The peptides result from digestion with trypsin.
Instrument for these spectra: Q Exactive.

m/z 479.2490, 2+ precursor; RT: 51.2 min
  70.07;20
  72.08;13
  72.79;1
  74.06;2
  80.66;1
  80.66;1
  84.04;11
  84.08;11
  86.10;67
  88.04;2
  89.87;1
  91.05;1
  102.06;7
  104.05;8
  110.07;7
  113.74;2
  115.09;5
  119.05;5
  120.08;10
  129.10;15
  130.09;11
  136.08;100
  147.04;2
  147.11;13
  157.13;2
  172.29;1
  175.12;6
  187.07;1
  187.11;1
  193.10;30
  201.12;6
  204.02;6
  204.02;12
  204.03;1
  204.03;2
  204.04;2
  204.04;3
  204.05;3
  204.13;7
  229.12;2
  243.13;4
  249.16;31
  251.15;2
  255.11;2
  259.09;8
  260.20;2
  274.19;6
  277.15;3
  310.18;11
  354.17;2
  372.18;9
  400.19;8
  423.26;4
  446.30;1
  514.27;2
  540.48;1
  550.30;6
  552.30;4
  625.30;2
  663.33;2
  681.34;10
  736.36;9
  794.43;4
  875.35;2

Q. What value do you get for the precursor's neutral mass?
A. 956.483 Da, where the mass equals 2 times (m/z − 1.00728).

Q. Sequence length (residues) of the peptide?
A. 7 residues in total.

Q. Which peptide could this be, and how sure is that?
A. YIEELYK
Est. probability: 0.99

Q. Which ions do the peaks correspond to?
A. 147.11 [y1], 310.18 [y2], 423.26 [y3], 552.30 [y4], 681.34 [y5], 794.43 [y6], 277.15 [b2], 129.10 [y1-H2O], 130.09 [y1-NH3], 663.33 [y5-H2O], 249.16 [a2], 243.13 [int(IE)], 259.09 [int(EE)], 354.17 [int(IEE-H2O)], 372.18 [int(IEE)], 84.04 [imm E-H2O], 84.08 [imm K-NH3], 86.10 [imm L/I], 102.06 [imm E], 136.08 [imm Y]